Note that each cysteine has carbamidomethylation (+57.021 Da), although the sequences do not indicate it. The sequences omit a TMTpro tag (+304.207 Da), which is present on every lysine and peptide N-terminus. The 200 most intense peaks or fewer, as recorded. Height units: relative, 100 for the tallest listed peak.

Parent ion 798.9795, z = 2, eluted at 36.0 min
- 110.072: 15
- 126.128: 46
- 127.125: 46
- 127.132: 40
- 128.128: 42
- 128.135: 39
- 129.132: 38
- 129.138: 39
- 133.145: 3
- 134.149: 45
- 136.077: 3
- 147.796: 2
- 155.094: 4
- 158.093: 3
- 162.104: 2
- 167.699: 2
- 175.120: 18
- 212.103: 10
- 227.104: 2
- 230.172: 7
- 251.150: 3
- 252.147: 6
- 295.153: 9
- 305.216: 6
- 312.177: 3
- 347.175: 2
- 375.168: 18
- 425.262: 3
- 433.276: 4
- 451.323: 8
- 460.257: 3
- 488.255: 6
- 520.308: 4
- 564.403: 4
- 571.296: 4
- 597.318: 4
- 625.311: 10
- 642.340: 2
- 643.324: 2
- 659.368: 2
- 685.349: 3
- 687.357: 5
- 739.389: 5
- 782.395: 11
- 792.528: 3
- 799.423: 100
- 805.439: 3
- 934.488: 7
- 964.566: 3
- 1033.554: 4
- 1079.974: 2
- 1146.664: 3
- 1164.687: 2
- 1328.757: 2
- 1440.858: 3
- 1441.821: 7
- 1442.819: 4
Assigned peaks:
- 127.13: tag reporter
- 126.13: tag reporter
- 134.15: tag reporter
- 128.13: tag reporter
- 127.13: tag reporter
- 129.14: tag reporter
- 128.14: tag reporter
- 129.13: tag reporter
- 451.32: y1
- 934.49: b6
- 305.22: cleaved tag
- 520.31: b2
- 433.28: b1
- 564.40: y2
- 1033.55: b7
- 133.15: tag reporter
- 805.44: b5
- 792.53: y4
- 1146.66: y8-18
- 964.57: y6
- 1164.69: y8
Assignment: QSLGDEVLK
Certainty: very high, 99%
Calculated monoisotopic mass: 1595.9380 Da | Mass error: +4.1 ppm | Share of listed intensity explained: 57% | Cleavages seen: 7 of 8 | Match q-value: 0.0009 | Protein: Neuroblastoma amplified sequence (Nbas, E9Q411) | Species: Mus musculus | Order not shown by the fragments: G4-D5

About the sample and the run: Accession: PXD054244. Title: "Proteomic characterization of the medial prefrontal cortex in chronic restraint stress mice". The specimen is from Mus musculus. The sample: material: medial prefrontal cortex. The peptides result from digestion with trypsin. Run on Orbitrap Fusion Lumos.